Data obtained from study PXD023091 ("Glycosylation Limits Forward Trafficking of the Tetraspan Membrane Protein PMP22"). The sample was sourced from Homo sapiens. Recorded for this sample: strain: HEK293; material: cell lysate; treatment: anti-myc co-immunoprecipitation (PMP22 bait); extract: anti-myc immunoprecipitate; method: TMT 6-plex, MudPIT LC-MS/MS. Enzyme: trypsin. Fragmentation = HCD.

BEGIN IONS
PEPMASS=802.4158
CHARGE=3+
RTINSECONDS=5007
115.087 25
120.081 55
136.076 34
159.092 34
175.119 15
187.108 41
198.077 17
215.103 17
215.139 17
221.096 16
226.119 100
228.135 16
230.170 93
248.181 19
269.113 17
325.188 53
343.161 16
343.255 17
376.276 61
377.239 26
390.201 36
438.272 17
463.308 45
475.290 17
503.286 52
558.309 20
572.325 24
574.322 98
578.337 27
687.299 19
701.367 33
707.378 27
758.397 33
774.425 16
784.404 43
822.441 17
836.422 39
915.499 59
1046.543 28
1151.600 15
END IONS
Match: DVQETLMPQVLTTLEEDSK[TMT6plex] [probable, 90%]
Calculated monoisotopic mass: 2404.2246 Da; Precursor error: +0.4 ppm; Bonds covered: 8 of 18; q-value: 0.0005; From protein: Dynein axonemal assembly factor 5 (DNAAF5, Q86Y56); Organism: Homo sapiens; Observed mass: 2404.226 Da; Order not shown by the fragments: D1-V2, E4-L11, T12-L14
Ion assignments: 376.28 [y1], 463.31 [y2], 578.34 [y3], 707.38 [y4], 836.42 [y5], 1151.60 [y8], 215.10 [b2], 343.16 [b3], 187.11 [a2], 325.19 [PQV internal], 438.27 [PQVL internal], 230.17 [tag ion]